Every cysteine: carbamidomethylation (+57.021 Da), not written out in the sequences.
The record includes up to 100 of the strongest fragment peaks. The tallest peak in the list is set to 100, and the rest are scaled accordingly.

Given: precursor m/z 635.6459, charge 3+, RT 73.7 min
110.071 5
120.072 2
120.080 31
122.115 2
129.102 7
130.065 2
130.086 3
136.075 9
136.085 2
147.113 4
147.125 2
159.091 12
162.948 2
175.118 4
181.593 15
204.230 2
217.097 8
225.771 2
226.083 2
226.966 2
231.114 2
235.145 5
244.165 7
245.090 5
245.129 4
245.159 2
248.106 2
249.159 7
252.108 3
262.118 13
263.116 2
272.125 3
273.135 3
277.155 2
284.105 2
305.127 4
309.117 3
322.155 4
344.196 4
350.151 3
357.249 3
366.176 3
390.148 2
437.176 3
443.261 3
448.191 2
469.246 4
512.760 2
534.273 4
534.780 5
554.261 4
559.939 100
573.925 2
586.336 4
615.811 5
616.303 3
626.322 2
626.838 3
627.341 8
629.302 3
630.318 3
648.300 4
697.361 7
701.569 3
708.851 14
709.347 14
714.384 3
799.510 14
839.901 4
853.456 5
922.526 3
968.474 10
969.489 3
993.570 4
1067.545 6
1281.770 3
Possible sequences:
  VQFNWYVDGVEVHNAK (almost certain, 99%)
Modified residues: none | Formula: C88H125N23O25 | Theoretical neutral mass: 1903.9217 Da | Precursor mass error: -3.1 ppm | Matched intensity: 53% | Backbone bonds with an ion: 9 of 15 | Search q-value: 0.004
Peaks accounted for: imm(H) 110.071 | imm(F) 120.080 | y1-H2O 129.102 | y1-NH3 130.086 | imm(Y) 136.075 | y1 147.113 | imm(W) 159.091 | internal-VDG 272.125 | internal-EVH 366.176 | y4 469.246 | y10 2+ 534.273 | y14 3+ 559.939 | y11 2+ 615.811 | y6 697.361 | y12 2+ 708.851 | y12 2+ isotope 709.347 | y8 853.456 | y9 968.474 | y10 1067.545

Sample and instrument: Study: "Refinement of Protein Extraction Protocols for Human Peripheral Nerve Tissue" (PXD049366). The sample was prepared from Homo sapiens. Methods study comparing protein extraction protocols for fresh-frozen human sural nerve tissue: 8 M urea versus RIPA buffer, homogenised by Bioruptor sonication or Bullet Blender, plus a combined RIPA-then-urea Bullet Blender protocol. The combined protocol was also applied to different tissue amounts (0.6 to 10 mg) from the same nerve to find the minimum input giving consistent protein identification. Experimental condition: material: sural nerve tissue, fresh frozen; extract: RIPA buffer, Bullet Blender. The digestion used trypsin. Instrument: Orbitrap Eclipse; fragmentation: HCD.